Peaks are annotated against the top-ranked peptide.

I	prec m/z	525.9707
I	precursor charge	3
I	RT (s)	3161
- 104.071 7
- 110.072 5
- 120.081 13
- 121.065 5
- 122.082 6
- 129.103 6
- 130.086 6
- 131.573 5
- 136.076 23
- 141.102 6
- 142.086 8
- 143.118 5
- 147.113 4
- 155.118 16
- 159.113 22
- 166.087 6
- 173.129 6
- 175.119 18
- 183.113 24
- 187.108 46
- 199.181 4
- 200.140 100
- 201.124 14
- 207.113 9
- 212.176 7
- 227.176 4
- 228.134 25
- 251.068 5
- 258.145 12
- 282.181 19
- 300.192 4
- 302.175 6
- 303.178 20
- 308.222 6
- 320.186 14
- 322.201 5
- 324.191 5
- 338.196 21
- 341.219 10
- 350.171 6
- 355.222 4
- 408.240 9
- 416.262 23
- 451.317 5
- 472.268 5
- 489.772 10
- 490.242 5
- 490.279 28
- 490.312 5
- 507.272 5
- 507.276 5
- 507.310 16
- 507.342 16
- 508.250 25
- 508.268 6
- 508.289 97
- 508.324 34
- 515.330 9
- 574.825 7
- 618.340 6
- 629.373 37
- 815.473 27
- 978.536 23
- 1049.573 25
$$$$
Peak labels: 136.076 [imm Y] | 175.119 [y1] | 200.140 [a2] | 228.134 [b2] | 258.145 [internal-SVA] | 282.181 [internal-LSV-H2O] | 300.192 [internal-LSV] | 303.178 [y3] | 324.191 [b3-NH3] | 341.219 [b3] | 408.240 [y7++] | 416.262 [y4] | 489.772 [y8++] | 515.330 [y5] | 574.825 [y10++] | 618.340 [y11++] | 629.373 [y6] | 815.473 [y7] | 978.536 [y8] | 1049.573 [y9]
What it could be:
1. NLLSVAYK(+58.01)NVIGAR (likely)
Observed mass: 1574.890 Da

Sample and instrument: Sample details: material: painting ground layer (canvas). enzyme=trypsin. The mass spectrometer used was Q Exactive HF, with HCD as the fragmentation method.